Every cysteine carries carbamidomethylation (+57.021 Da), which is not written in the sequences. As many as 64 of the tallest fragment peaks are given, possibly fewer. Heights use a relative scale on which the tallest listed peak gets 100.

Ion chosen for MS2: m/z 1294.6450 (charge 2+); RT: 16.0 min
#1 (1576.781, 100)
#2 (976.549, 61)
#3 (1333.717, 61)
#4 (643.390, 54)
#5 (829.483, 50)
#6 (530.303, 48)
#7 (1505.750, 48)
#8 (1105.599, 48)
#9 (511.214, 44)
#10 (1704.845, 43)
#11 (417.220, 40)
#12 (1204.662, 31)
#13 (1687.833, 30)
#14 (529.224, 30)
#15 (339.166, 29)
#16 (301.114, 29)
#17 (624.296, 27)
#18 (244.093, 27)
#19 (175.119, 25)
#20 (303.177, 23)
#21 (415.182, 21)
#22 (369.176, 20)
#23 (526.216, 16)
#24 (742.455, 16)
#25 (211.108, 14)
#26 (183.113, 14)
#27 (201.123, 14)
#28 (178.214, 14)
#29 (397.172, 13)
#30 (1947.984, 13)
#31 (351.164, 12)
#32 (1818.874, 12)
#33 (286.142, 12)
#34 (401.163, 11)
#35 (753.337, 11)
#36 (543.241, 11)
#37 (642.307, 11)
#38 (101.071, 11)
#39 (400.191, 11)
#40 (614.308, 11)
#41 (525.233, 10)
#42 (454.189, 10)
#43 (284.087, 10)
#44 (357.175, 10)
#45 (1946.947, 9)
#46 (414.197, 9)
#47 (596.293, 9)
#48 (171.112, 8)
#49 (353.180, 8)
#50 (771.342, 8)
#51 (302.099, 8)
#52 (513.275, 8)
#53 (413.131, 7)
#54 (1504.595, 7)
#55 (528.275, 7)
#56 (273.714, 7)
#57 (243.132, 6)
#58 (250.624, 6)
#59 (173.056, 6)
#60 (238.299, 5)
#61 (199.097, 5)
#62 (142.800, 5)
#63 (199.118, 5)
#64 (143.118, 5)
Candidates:
1. EVQDGIELQAGDEVEFSVILNQR (99%)
PTMs: none
Elemental formula: C111H178N30O41
Theoretical neutral mass: 2587.2766 Da
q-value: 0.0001
Measured neutral mass: 2587.275 Da
Fragment ions: immonium Q at 101.071, int(GI-CO) at 143.118, int(GI) at 171.112, int(DG) at 173.056, y1 at 175.119, a2 at 201.123, b2-H2O at 211.108, int(IE) at 243.132, int(QD) at 244.093, int(GDE-H2O) at 284.087, int(QDG) at 301.114, int(GDE) at 302.099, y2 at 303.177, b3-H2O at 339.166, b3 at 357.175, y3-NH3 at 400.191, int(GDEV) at 401.163, int(QDGI) at 414.197, int(DGIE) at 415.182, y3 at 417.220, b4-H2O at 454.189, b5-H2O at 511.214, y4-NH3 at 513.275, b5 at 529.224, y4 at 530.303, a6 at 614.308, b6-H2O at 624.296, b6 at 642.307, y5 at 643.390, y6 at 742.455, b7-H2O at 753.337, b7 at 771.342, y7 at 829.483, y8 at 976.549, y9 at 1105.599, y10 at 1204.662, y11 at 1333.717, y13 at 1505.750, y14 at 1576.781, y15-NH3 at 1687.833, y15 at 1704.845, y17 at 1946.947

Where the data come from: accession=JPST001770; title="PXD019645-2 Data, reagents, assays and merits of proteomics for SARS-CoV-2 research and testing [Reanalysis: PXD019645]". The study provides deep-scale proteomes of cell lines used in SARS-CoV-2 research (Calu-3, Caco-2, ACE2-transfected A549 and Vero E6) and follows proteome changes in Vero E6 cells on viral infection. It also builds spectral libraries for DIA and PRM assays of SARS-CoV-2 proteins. Protease: trypsin. MS used: Orbitrap Fusion Lumos.